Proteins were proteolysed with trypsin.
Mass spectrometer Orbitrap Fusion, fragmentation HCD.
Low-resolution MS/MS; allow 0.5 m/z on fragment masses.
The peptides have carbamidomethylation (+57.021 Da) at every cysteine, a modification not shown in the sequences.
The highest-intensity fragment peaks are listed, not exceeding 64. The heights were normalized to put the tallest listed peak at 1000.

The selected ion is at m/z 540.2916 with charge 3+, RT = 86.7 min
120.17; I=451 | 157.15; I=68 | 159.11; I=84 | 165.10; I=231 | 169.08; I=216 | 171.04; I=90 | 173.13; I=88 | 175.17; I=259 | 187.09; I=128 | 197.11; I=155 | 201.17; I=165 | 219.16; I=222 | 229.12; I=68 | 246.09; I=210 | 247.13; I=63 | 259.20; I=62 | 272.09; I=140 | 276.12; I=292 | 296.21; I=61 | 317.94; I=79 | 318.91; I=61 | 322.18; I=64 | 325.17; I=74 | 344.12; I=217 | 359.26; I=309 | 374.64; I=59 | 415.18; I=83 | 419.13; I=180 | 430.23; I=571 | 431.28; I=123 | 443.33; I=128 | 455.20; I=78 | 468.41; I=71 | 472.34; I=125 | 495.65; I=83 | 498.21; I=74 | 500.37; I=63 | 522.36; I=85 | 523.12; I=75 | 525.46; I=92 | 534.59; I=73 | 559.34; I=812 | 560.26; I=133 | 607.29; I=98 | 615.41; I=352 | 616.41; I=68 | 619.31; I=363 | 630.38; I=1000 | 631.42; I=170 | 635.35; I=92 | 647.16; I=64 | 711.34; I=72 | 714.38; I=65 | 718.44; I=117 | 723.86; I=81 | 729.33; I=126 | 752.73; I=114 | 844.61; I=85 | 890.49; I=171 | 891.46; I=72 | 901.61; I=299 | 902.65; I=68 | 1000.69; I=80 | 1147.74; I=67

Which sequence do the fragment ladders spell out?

The precursor at m/z 540.2916 with charge 3+ has a neutral mass of 1617.853 Da.

y ladder from the C-terminus, baseline water + proton = 19.018:
y1 175.17: +156.15 = R
y2 246.09: +70.92 = A
y3 359.26: +113.17 = L/I
y4 430.23: +70.97 = A
y5 559.34: +129.11 = E
y6 630.38: +71.04 = A
y7 729.33: +98.95 = V
y8 844.61: +115.28 = D
y9 901.61: +57.00 = G
y10 1000.69: +99.08 = V
y11 1147.74: +147.05 = F
Delta mass, final y ion to intact peptide (MH+): 471.12 = a stretch that the mass alone does not identify

The b ions, taken from the N-terminus, build up from a proton (1.007):
b2 276.12: +275.11 = a gap that may be C(+57.02) + D, or F + K/Q, or K/Q + M(+15.99) (this step gives no order)
b4 472.34: +196.22 = a gap that may be P + V (this step gives no order)
b5 619.31: +146.97 = F
b6 718.44: +99.13 = V
b8 890.49: +172.05 = a gap that may be A + T, or D + G (this step gives no order)

Putting the steps together: (275.11 Da)(196.22 Da)FVGDVAEALAR. This is not a full sequence. Mass does not tell L from I, so L stands for either.

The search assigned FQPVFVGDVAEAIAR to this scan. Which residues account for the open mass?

FQ accounts for the 275.11 gap (calc. 275.127).
PV accounts for the 196.22 gap (calc. 196.121).
Calculated mass 1617.851 Da; observed 1617.853 Da.

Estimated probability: 99%
Peak labels:
* 175.17 = y1
* 246.09 = y2
* 359.26 = y3
* 430.23 = y4
* 559.34 = y5
* 630.38 = y6
* 729.33 = y7
* 844.61 = y8
* 901.61 = y9
* 1000.69 = y10
* 1147.74 = y11
* 276.12 = b2
* 472.34 = b4
* 619.31 = b5
* 718.44 = b6
* 890.49 = b8
* 495.65 = b9(2+)
* 157.15 = y1-H2O
* 229.12 = y2-NH3
* 711.34 = y7-H2O
* 259.20 = b2-NH3
* 455.20 = b4-NH3
* 120.17 = imm(F)
* 431.28 = y4 isotope
* 560.26 = y5 isotope
* 631.42 = y6 isotope
* 891.46 = b8 isotope
* 902.65 = y9 isotope